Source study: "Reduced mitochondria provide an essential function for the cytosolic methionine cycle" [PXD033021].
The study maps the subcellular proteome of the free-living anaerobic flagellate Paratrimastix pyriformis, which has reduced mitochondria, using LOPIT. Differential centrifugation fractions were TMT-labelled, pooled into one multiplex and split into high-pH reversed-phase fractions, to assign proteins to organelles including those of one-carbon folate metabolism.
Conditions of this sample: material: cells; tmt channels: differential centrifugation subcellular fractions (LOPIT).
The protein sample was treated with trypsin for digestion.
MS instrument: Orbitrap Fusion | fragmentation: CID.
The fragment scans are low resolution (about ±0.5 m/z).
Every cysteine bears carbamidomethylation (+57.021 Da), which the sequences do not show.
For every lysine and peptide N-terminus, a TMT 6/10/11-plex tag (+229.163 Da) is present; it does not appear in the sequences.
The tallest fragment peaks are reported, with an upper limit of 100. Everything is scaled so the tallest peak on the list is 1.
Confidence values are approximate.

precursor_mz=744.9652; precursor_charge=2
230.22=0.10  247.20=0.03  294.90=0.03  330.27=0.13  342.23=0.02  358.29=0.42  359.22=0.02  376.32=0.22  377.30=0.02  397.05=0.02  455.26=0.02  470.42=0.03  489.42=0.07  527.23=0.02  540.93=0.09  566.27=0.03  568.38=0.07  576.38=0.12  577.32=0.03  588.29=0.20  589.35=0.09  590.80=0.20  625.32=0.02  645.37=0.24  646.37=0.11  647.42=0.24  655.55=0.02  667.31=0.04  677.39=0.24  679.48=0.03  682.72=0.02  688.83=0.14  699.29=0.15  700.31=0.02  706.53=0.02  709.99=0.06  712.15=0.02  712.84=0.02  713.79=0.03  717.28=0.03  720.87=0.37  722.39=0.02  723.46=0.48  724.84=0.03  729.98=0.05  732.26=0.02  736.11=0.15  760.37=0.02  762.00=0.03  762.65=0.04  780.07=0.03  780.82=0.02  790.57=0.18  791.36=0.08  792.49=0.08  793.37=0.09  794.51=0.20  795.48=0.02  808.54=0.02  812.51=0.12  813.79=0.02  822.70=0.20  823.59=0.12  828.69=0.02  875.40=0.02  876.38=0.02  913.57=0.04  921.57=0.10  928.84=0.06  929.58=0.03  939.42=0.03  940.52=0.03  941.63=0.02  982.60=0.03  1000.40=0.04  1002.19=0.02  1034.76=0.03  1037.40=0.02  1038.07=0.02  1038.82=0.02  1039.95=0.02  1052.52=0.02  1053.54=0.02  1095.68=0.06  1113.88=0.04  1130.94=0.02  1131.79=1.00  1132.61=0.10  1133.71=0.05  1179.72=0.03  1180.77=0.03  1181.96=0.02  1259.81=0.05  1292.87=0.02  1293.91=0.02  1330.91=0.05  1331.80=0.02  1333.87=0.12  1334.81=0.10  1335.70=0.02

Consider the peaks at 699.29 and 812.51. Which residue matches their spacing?
A gap of 113.22 fits leucine or isoleucine (L/I), residue mass 113.08.

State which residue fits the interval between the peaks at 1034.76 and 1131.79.
The two peaks differ by 97.03; this matches proline (P), residue mass 97.05.

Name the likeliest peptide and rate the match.
QPLMITSIK, probability 99%

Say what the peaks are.
376.32 y1 +K, 489.42 y2 +I, 576.38 y3 +S, 677.39 y4 +T, 790.57 y5 +I, 921.57 y6 +M, 1034.76 y7 +L, 1131.79 y8 +P, 358.29 b1 +Q, 455.26 b2 +P, 568.38 b3 +L, 699.29 b4 +M, 812.51 b5 +I, 913.57 b6 +T, 794.51 b5-H2O, 982.60 b7-H2O, 1095.68 b8-H2O, 330.27 a1, 736.11 prec-H2O^2, 377.30 y1 isotope, 577.32 y3 isotope, 700.31 b4 isotope, 1132.61 y8 isotope

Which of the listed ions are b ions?
b1, b2, b3, b4, b5 and b6.

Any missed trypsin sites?
No.